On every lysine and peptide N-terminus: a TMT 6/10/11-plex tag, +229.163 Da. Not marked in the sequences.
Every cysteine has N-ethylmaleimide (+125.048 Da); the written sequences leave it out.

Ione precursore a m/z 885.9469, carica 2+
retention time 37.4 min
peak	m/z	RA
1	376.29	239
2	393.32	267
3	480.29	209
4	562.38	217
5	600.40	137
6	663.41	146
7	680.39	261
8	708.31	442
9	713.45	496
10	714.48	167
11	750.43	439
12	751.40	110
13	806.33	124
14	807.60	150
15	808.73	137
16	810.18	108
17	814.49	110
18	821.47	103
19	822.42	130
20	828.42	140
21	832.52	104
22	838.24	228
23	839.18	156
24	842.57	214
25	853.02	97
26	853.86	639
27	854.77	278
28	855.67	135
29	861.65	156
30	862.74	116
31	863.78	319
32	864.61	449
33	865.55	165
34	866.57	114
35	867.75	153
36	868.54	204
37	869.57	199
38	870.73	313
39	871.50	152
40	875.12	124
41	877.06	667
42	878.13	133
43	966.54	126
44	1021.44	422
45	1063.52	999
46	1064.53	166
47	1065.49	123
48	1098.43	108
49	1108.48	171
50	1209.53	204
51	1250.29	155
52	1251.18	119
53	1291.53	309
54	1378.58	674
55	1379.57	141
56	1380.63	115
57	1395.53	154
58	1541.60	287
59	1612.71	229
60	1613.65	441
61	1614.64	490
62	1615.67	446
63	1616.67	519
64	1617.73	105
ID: YSCPSESTWK
Assignment confidence: near certain, 99%
Alternative assignments: n/a
Chemical formula: C74[13C]8H121N15[15N]2O24S
Monoisotopic mass: 1769.8700 Da
Share of listed intensity explained: 40%
Protein match: Protein MON2 homolog (Mon2, Q80TL7)
Precursor neutral mass: 1769.879 Da
Order taken from the database: S5-E6
Matched peaks: [(376.29, "y1"), (393.32, "b1"), (480.29, "b2"), (562.38, "y2"), (663.41, "y3"), (680.39, "a3"), (708.31, "b3"), (750.43, "y4"), (751.40, "y4 13C"), (877.06, "precursor-18(2+)"), (966.54, "y6"), (1021.44, "b6"), (1063.52, "y7"), (1064.53, "y7 13C"), (1108.48, "b7"), (1209.53, "b8"), (1291.53, "y8"), (1378.58, "y9"), (1379.57, "y9 13C"), (1395.53, "b9")]

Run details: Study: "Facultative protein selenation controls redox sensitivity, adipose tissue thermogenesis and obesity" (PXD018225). Species of origin: Mus musculus. Tissue homogenized with TCEP and iodoacetamide or NEM alkylation, LysC/trypsin digestion, C18 SPE; nanoLC C18 180 min gradient, data-dependent MS/MS on Orbitrap (Fusion/Velos), some experiments with TMT SPS-MS3 quantitation. Peptides were produced with trypsin as the protease. The instrument was LTQ Orbitrap Velos, and the fragmentation method was CID. Low-resolution MS/MS; allow 0.5 m/z on fragment masses.